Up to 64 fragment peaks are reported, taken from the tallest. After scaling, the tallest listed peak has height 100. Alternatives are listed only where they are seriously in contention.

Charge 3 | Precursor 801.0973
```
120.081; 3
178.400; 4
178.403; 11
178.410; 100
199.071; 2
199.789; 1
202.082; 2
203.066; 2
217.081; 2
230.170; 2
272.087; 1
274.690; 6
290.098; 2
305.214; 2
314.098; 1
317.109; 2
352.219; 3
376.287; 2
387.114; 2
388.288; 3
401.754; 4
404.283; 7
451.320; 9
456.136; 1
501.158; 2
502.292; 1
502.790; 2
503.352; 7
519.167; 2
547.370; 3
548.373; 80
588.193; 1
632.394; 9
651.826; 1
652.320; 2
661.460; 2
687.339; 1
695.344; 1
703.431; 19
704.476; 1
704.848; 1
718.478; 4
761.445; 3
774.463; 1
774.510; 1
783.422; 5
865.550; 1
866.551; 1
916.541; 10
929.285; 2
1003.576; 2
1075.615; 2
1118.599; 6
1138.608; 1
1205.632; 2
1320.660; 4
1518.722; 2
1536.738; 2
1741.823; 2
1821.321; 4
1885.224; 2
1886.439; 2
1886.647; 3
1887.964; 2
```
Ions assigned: 451.320: y1 +K[TMTpro], 548.373: y2 +P, 274.690: y2^2, 661.460: y3 +I, 718.478: y4 +G, 865.550: y5 +F, 404.283: b1 +[TMTpro]-V, 503.352: b2 +V, 632.394: b3 +E, 703.431: b4 +A, 916.541: b6 +VN, 1003.576: b7 +S, 1118.599: b8 +D, 1205.632: b9 +S, 1320.660: b10 +D, 1536.738: b12 +SE, 1518.722: b12-18, 376.287: a1, 199.071: int(SE-18), 202.082: int(NS), 203.066: int(SD), 217.081: int(SE), 272.087: int(SDS-18), 290.098: int(SDS), 317.109: int(NSD), 120.081: immonium F, 305.214: intact tag
Best hit: [TMTpro]-VVEAVNSDSDSEFGIPK[TMTpro]
Conf.: firm
Modified residues: a TMTpro tag on the N-terminus and a TMTpro tag on K17 | Monoisotopic mass: 2400.2670 Da | Bond coverage: 14 of 16 | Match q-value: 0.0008 | Protein: DNA topoisomerase 2-beta (TOP2B, Q02880) | Observed mass: 2400.270 Da

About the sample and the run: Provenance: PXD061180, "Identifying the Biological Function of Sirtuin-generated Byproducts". Organism: Homo sapiens. Sample conditions: strain: HCT116; material: cell lysate; extract: soluble fraction after 48-58 °C heat gradient; multiplexed treatments: water control, O-acetyl-ADP-ribose, ADP-ribose, nicotinamide, NAD, AMP (1 mM each). Digestion of the proteins employed trypsin. Instrument used: Orbitrap Fusion Lumos. Fragmentation used: HCD.